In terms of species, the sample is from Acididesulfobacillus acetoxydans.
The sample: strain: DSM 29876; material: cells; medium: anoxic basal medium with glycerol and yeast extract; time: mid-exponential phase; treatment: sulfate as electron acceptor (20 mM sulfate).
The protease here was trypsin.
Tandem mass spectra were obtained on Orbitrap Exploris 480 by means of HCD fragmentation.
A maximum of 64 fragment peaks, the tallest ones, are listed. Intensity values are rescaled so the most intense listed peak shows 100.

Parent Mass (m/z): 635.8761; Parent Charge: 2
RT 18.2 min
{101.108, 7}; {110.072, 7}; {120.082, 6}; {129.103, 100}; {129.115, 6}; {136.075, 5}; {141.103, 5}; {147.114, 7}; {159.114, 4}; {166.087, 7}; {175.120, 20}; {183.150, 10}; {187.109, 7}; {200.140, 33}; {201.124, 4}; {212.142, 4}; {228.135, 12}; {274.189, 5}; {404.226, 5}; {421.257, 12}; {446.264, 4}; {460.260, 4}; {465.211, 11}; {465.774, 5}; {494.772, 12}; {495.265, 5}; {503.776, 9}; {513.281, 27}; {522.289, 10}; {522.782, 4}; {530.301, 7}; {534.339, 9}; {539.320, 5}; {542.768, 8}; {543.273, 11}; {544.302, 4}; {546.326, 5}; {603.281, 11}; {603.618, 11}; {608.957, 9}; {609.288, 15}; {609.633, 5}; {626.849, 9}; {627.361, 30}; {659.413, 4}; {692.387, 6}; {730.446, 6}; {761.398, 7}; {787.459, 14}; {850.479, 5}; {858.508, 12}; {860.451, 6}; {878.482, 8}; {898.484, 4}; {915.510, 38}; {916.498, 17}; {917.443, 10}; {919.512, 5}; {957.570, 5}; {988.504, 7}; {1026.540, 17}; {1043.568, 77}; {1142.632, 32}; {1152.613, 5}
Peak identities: 175.120 y1 | 274.189 y2 | 421.257 y3 | 534.339 y4 | 787.459 y7 | 915.510 y8 | 1043.568 y9 | 522.289 y9(2+) | 1142.632 y10 | 850.479 b8 | 404.226 y3-NH3 | 898.484 y8-NH3 | 1026.540 y9-NH3 | 513.281 y9-H2O(2+) | 101.108 a1 | 627.361 parent-NH3(2+) | 200.140 int. VQ-CO | 228.135 int. VQ | 120.082 immonium F | 129.115 immonium R
Rank 1: KVQQD[-18.0106]GVIFVR, strong
Modifications: dehydration on D5
Precursor error: +14.4 ppm
Explained intensity: 47%
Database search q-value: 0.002
Source protein: CoB--CoM heterodisulfide reductase 1 iron-sulfur subunit A (DEACI_0457, A0A8S0W1S7)
Protein's organism: Acididesulfobacillus acetoxydans
Neutral mass: 1269.738 Da